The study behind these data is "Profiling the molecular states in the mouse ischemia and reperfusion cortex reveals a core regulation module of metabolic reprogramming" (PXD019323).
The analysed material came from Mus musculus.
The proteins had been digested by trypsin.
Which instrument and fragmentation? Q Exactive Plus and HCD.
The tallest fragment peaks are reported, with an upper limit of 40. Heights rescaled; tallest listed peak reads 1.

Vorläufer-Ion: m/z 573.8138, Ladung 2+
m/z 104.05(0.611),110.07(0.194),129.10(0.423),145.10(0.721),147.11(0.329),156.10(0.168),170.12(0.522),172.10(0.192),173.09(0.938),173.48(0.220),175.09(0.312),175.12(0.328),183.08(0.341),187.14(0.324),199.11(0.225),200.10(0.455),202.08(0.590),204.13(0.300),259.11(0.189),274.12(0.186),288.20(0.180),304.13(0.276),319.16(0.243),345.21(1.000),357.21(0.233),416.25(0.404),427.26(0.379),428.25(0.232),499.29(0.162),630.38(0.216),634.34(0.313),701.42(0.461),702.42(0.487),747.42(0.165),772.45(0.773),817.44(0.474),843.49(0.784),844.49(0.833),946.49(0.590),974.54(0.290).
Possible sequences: {"TAMAAAK[+86.0368]APTK": 0.90}
Modifications: hydroxyisobutyrylation on K7
Elemental formula: C49H87N13O16S
Precursor error: +1.4 ppm
Intensity explained: 50%
Cleavages seen: 8 of 10
Source protein: Large ribosomal subunit protein eL24 (Rpl24, Q8BP67)
Location: 125-135
Taxon: Mus musculus
Measured neutral mass: 1145.613 Da
Stretches of unproven order: T1-A2, P9-T10
Peak identities:
104.05 → imm M
129.10 → y1-H2O
145.10 → a2
147.11 → y1
173.09 → b2
199.11 → int(PT)
274.12 → int(AMA)
304.13 → b3
345.21 → y3
357.21 → int(AAK[+86.0368])
416.25 → y4
428.25 → int(AAAK[+86.0368])
630.38 → y5
701.42 → y6
772.45 → y7
843.49 → y8
974.54 → y9